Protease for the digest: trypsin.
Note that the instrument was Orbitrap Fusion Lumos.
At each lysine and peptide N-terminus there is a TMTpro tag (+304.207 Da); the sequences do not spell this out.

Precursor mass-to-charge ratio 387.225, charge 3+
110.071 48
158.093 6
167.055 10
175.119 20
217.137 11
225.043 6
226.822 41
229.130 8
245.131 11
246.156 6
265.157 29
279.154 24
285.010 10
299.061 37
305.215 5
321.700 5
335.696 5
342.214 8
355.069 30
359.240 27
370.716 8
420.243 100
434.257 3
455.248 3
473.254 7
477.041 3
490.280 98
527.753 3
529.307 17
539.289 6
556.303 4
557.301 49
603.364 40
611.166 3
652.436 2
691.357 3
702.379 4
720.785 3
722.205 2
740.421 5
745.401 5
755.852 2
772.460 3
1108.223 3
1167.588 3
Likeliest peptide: DHILAMR
Estimated confidence: 70%
Other candidates: DHILMAR (15%)
Two adjacent residues could be the other way round.
Ion assignments under the best match: 175.12: y1 +R | 490.28: y4 +LAM | 603.36: y5 +I | 740.42: y6 +H | 370.72: y6^2 | 420.24: b1 +D | 557.30: b2 +H | 279.15: b2^2 | 335.70: b3^2 +I | 158.09: y1-NH3 | 473.25: y4-NH3 | 539.29: b2-H2O | 529.31: a2 | 110.07: imm(H) | 305.22: whole tag